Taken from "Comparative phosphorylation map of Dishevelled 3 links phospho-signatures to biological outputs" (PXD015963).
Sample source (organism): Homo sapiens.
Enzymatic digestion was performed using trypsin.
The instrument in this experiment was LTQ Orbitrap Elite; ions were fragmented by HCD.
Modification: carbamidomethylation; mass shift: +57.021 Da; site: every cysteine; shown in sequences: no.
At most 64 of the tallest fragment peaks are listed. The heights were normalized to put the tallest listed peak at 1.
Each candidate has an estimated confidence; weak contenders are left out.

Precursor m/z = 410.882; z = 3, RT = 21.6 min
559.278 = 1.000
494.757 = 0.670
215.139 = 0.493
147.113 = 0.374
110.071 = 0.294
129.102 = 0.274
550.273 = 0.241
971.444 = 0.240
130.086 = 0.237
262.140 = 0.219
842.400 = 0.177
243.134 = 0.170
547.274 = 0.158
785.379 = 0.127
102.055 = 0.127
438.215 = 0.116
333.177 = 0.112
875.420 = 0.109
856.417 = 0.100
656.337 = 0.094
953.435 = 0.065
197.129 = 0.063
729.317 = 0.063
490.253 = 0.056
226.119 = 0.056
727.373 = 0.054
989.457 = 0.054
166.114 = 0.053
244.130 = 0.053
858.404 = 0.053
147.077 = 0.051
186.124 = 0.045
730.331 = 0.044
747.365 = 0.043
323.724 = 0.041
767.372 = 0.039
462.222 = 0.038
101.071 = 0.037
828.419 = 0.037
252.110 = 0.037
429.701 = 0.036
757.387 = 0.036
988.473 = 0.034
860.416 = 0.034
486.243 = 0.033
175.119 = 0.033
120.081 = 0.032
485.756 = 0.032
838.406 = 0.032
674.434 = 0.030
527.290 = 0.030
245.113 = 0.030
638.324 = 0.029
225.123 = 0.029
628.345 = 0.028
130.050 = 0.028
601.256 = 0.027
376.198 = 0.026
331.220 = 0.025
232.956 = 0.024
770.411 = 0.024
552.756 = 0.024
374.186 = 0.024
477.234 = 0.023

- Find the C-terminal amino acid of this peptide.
  K = lysine.

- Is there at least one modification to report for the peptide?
  No, none.

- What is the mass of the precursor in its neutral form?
  The value is 1229.624 Da, the product of (m/z − 1.00728) and 3.

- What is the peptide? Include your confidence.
  IELQREEADK [0.99]

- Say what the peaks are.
  101.071: imm. Q | 102.055: imm. E | 129.102: y1-H2O | 130.086: y1-NH3 | 147.113: y1 | 215.139: a2 | 225.123: b2-H2O | 243.134: b2 | 244.130: y2-H2O | 245.113: y2-NH3 | 262.140: y2 | 333.177: y3 | 374.186: y6++ | 429.701: y7-NH3++ | 438.215: y7++ | 462.222: y4 | 485.756: y8-H2O++ | 486.243: y8-NH3++ | 494.757: y8++ | 550.273: y9-H2O++ | 559.278: y9++ | 730.331: y6-NH3 | 747.365: y6 | 858.404: y7-NH3 | 875.420: y7

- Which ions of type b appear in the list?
  b2.

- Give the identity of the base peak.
  m/z 559.278 = y9++; the last 9 residues (ELQREEADK), charge 2+.

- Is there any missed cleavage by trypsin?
  The count is 1, after R5.

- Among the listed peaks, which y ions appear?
  y1, y2, y3, y4, y6, y7, y8 and y9.